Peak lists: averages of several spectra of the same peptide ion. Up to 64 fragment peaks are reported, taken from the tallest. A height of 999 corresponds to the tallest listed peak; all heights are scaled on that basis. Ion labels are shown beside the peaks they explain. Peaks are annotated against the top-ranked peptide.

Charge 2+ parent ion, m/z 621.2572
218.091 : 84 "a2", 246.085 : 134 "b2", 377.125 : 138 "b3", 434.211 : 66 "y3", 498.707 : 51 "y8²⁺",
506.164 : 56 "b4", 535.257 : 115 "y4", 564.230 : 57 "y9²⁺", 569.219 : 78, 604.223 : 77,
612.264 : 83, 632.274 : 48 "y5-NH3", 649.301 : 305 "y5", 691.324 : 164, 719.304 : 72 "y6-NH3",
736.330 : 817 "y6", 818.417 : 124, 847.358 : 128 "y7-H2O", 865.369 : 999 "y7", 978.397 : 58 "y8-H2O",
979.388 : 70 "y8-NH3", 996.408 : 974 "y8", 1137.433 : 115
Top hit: NMMESNTQMR [99%]
Mods: none
Chemical formula: C46H80N16O18S3
Theoretical neutral mass: 1240.4999 Da

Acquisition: Species of origin: Zea mays. Fragmentation was carried out by CID.